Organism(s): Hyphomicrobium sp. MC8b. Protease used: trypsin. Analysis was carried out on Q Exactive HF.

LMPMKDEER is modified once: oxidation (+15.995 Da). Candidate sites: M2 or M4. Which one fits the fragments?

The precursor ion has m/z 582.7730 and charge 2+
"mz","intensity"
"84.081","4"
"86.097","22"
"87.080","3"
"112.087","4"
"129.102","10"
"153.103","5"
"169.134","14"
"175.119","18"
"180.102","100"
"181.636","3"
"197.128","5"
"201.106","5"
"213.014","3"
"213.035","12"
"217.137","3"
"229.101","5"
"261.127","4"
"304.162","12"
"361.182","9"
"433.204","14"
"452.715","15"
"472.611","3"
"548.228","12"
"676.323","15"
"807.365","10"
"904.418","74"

The modification resides on M2; written in full, LM(ox)PMKDEER. M2 fits y7^2+ at 452.715, y6 at 807.365 and y7 at 904.418; the alternative, M4, fails to.

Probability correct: 99%
Peaks accounted for: 84.081 -> Imm-K-NH3, 86.097 -> Imm-L/I, 112.087 -> Imm-R-NH3, 175.119 -> y1, 197.128 -> b2-CH4SO, 201.106 -> internal-PM-CO, 229.101 -> internal-PM, 261.127 -> b2, 304.162 -> y2, 433.204 -> y3, 452.715 -> y7^2+, 548.228 -> y4, 676.323 -> y5, 807.365 -> y6, 904.418 -> y7